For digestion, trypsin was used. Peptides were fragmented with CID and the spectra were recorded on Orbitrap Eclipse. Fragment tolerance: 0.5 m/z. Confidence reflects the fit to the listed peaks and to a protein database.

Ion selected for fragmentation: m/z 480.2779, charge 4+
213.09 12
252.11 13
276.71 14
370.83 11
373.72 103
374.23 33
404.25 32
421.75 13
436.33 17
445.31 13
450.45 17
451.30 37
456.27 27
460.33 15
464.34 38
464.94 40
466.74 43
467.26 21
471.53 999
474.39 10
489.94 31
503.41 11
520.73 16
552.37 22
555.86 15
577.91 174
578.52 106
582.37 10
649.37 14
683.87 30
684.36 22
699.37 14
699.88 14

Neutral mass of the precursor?
It is 1917.082 Da, since (m/z − 1.00728) × 4 gives that value.

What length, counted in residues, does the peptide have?
The peptide is 12 residues long.

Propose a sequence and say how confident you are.
[+304.2071]-VVGTEHINPDTK[+304.2071] (confident, 99%)

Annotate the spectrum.
mz,ion
577.91,b8²⁺
373.72,y4-H2O²⁺
464.34,b6²⁺
451.30,y1
404.25,b1
683.87,b10²⁺
552.37,y2